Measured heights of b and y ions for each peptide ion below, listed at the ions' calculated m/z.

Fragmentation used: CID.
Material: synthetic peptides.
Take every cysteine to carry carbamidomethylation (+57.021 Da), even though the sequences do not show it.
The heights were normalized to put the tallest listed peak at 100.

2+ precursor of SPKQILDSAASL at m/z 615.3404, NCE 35
- 185.092 <1> = b2
- 219.134 <19> = y2
- 290.171 <7> = y3
- 313.187 <4> = b3
- 334.211 <1> = b6^2+
- 361.208 <3> = y4
- 391.724 <1> = b7^2+
- 435.240 <2> = b8^2+
- 441.246 <4> = b4
- 448.240 <13> = y5
- 470.759 <20> = b9^2+
- 506.277 <55> = b10^2+
- 523.298 <3> = y10^2+
- 549.793 <100> = b11^2+
- 554.330 <22> = b5
- 563.267 <16> = y6
- 667.414 <36> = b6
- 676.351 <14> = y7
- 782.441 <29> = b7
- 789.435 <3> = y8
- 869.473 <11> = b8
- 917.494 <3> = y9
- 940.510 <32> = b9
- 1011.547 <59> = b10
- 1045.589 <1> = y10
- 1098.579 <5> = b11
- 1142.642 <1> = y11

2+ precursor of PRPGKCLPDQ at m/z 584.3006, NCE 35
- 254.161 <25> = b2
- 262.103 <4> = y2
- 268.669 <1> = b5^2+
- 348.684 <1> = b6^2+
- 351.214 <1> = b3
- 359.156 <28> = y3
- 405.226 <5> = b7^2+
- 408.235 <1> = b4
- 409.197 <1> = y7^2+
- 453.753 <4> = b8^2+
- 457.724 <1> = y8^2+
- 472.240 <5> = y4
- 511.266 <100> = b9^2+
- 536.330 <15> = b5
- 632.271 <2> = y5
- 696.361 <2> = b6
- 760.366 <1> = y6
- 809.445 <43> = b7
- 817.387 <1> = y7
- 906.498 <1> = b8
- 914.440 <28> = y8
- 1021.525 <10> = b9
- 1070.541 <1> = y9

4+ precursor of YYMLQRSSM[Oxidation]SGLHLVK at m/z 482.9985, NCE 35
- 147.113 <1> = y1
- 166.113 <1> = y4^3+
- 180.136 <1> = y3^2+
- 246.181 <1> = y2
- 248.666 <1> = y4^2+
- 251.825 <1> = y7^3+
- 300.837 <1> = y8^3+
- 305.208 <1> = y5^2+
- 327.134 <8> = b2
- 329.848 <1> = y9^3+
- 333.719 <1> = y6^2+
- 359.265 <1> = y3
- 377.235 <1> = y7^2+
- 410.892 <2> = y11^3+
- 428.213 <1> = b6^2+
- 450.752 <1> = y8^2+
- 453.578 <4> = y12^3+
- 458.174 <3> = b3
- 471.729 <2> = b7^2+
- 491.273 <9> = y13^3+
- 494.268 <1> = y9^2+
- 496.324 <1> = y4
- 515.245 <1> = b8^2+
- 524.243 <1> = b13^3+
- 534.953 <100> = y14^3+
- 537.784 <1> = y10^2+
- 561.938 <1> = b14^3+
- 571.258 <1> = b4
- 594.960 <3> = b15^3+
- 609.408 <2> = y5
- 615.835 <2> = y11^2+
- 660.789 <1> = b11^2+
- 666.430 <2> = y6
- 679.864 <6> = y12^2+
- 699.317 <1> = b5
- 717.331 <1> = b12^2+
- 736.406 <7> = y13^2+
- 753.462 <1> = y7
- 785.861 <1> = b13^2+
- 801.926 <1> = y14^2+
- 842.403 <1> = b14^2+
- 855.418 <1> = b6
- 883.458 <1> = y15^2+
- 900.497 <1> = y8
- 942.450 <1> = b7
- 987.529 <1> = y9
- 1029.482 <1> = b8
- 1074.561 <1> = y10

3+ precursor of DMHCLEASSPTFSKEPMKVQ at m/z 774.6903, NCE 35
- 246.145 <6> = y2
- 247.075 <1> = b2
- 253.144 <1> = y4^2+
- 329.128 <1> = b5^2+
- 366.191 <12> = y6^2+
- 374.240 <5> = y3
- 384.134 <16> = b3
- 429.168 <4> = b7^2+
- 430.239 <2> = y7^2+
- 472.684 <2> = b8^2+
- 505.280 <3> = y4
- 516.200 <6> = b9^2+
- 544.164 <17> = b4
- 547.289 <7> = y9^2+
- 564.726 <5> = b10^2+
- 597.813 <4> = y10^2+
- 602.333 <50> = y5
- 615.250 <4> = b11^2+
- 646.339 <39> = y11^2+
- 657.248 <21> = b5
- 688.784 <5> = b12^2+
- 689.855 <13> = y12^2+
- 731.376 <31> = y6
- 732.300 <12> = b13^2+
- 733.371 <21> = y13^2+
- 786.291 <19> = b6
- 796.348 <3> = b14^2+
- 833.411 <43> = y15^2+
- 857.328 <23> = b7
- 859.471 <14> = y7
- 860.869 <23> = b15^2+
- 889.953 <53> = y16^2+
- 909.395 <4> = b16^2+
- 944.360 <14> = b8
- 946.503 <19> = y8
- 969.969 <100> = y17^2+
- 974.916 <16> = b17^2+
- 1031.392 <19> = b9
- 1038.498 <35> = y18^2+
- 1038.963 <35> = b18^2+
- 1088.497 <30> = b19^2+
- 1093.571 <8> = y9
- 1128.445 <1> = b10
- 1194.619 <4> = y10
- 1229.493 <5> = b11
- 1291.672 <10> = y11
- 1376.561 <4> = b12
- 1378.703 <2> = y12
- 1463.593 <4> = b13
- 1465.736 <2> = y13
- 1536.773 <1> = y14
- 1591.688 <1> = b14
- 1665.815 <1> = y15
- 1720.731 <2> = b15
- 1778.899 <1> = y16
- 1948.824 <1> = b17

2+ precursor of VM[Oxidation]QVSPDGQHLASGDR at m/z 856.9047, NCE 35
- 247.111 <2> = b2
- 290.146 <1> = y2
- 347.167 <5> = y3
- 375.170 <18> = b3
- 434.199 <15> = y4
- 442.223 <1> = y8^2+
- 470.733 <2> = y9^2+
- 474.238 <13> = b4
- 505.237 <24> = y5
- 528.247 <1> = y10^2+
- 548.248 <1> = b10^2+
- 561.270 <9> = b5
- 576.773 <4> = y11^2+
- 618.321 <17> = y6
- 620.289 <7> = y12^2+
- 640.309 <1> = b12^2+
- 658.323 <1> = b6
- 669.823 <5> = y13^2+
- 683.825 <1> = b13^2+
- 712.335 <1> = b14^2+
- 733.853 <13> = y14^2+
- 755.379 <23> = y7
- 769.849 <1> = b15^2+
- 773.350 <10> = b7
- 807.370 <8> = y15^2+
- 830.371 <2> = b8
- 883.438 <4> = y8
- 940.460 <56> = y9
- 958.430 <5> = b9
- 1055.486 <5> = y10
- 1095.489 <9> = b10
- 1152.539 <100> = y11
- 1208.573 <17> = b11
- 1239.571 <81> = y12
- 1279.610 <13> = b12
- 1338.640 <13> = y13
- 1366.642 <4> = b13
- 1423.663 <1> = b14
- 1466.698 <8> = y14
- 1538.690 <8> = b15